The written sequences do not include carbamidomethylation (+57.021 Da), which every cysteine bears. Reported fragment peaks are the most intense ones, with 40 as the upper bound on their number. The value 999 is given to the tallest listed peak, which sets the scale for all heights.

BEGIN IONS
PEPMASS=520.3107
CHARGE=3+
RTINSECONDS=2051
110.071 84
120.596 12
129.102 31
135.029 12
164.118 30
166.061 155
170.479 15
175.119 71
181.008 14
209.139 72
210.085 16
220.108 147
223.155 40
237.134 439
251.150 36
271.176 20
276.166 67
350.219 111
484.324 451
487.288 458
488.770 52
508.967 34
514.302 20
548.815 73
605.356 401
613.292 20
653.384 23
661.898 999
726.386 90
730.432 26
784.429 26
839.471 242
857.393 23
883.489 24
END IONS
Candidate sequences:
1. VHLLGRVGQDPVLR [99%]
PTMs: none
Elemental formula: C69H119N23O18
Calculated mass: 1557.9103 Da
Error: -0.0 ppm
Explained intensity: 77%
Backbone bonds with an ion: 7 of 13
Protein match: Single-stranded DNA-binding protein, mitochondrial (SSBP1, Q04837)
Location: 33-46
Taxon: Homo sapiens
Neutral mass: 1557.910 Da
Order taken from the database: G5-V7, G8-D10, P11-L13
Peak identities: 110.071 [imm. H], 175.119 [y1], 209.139 [a2], 223.155 [internal HL-CO], 237.134 [b2], 251.150 [internal HL], 271.176 [y2-NH3], 350.219 [b3], 484.324 [y4], 487.288 [y13^3], 514.302 [parent-H2O^3], 548.815 [y10^2], 605.356 [y11^2], 653.384 [y12-NH3^2], 661.898 [y12^2], 730.432 [y13^2], 784.429 [y7]

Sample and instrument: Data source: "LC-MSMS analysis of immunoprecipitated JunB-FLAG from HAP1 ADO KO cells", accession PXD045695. Material from Homo sapiens was analysed. For digestion, trypsin was used. Fragmentation by HCD; spectra measured on Orbitrap Eclipse.